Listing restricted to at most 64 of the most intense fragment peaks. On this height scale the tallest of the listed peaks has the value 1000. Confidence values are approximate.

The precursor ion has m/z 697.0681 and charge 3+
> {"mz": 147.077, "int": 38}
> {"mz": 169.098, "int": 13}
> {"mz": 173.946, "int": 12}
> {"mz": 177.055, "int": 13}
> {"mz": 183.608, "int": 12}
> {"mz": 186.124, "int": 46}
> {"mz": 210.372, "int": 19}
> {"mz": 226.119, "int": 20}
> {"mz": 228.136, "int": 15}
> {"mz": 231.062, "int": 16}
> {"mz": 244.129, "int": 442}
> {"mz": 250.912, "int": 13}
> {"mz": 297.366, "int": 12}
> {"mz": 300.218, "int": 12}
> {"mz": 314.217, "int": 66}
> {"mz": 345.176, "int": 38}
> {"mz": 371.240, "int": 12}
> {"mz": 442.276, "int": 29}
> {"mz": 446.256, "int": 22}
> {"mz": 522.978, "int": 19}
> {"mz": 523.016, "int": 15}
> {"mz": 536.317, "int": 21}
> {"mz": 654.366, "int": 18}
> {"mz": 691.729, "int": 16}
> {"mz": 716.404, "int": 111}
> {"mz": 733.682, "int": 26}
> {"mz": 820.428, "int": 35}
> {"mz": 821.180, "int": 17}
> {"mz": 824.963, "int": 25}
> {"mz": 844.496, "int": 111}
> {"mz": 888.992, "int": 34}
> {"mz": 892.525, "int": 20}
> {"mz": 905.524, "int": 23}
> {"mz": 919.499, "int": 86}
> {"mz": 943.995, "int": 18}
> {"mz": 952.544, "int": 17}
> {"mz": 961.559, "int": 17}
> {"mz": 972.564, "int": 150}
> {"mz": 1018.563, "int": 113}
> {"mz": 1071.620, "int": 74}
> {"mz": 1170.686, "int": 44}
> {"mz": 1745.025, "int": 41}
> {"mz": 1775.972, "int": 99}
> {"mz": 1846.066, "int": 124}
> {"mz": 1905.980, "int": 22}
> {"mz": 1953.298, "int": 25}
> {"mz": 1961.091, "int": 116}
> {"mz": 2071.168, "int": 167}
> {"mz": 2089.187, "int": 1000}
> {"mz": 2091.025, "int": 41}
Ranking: {"KGKGASGSFVVVQKSRKTPQ": "99%"}
PTMs: none
Calculated mass: 2088.1804 Da
Mass error: +1.0 ppm
Matched intensity: 82%
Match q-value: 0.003
From protein: Heterochromatin protein 1-binding protein 3 (HP1BP3, Q5SSJ5)
Position in protein: 220-239
Species: Homo sapiens
Measured neutral mass: 2088.182 Da
Order not fixed by the main ion series: S6-F9, S15-K17
Marked peaks: {"2089.19": "parent", "244.13": "y2", "972.56": "y8", "1846.07": "b18", "1961.09": "y19", "1018.56": "b11", "716.40": "y6", "844.50": "y7", "1775.97": "y17", "919.50": "b10", "1071.62": "y9", "314.22": "b3", "186.12": "b2", "1170.69": "y10", "1745.03": "b17", "345.18": "y3", "147.08": "y1", "820.43": "b9", "442.28": "b5", "536.32": "y9^2", "226.12": "y2-H2O", "654.37": "y19^3", "952.54": "y18^2", "228.14": "y4-H2O^2", "169.10": "b2-NH3", "371.24": "b4"}

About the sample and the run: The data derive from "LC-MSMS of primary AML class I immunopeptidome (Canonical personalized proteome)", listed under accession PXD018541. The sample was obtained from Homo sapiens. About 98 million thawed leukemic blasts were snap-frozen. MHC class I peptides were immunopurified and analysed by label-free LC-MS/MS on a Q Exactive HF, mostly in two technical replicates per sample. The sample: material: leukemic blasts; clinical group: acute myeloid leukemia; extract: MHC class I peptides. The peptides were not produced by a protease digestion step. Acquired on Q Exactive HF.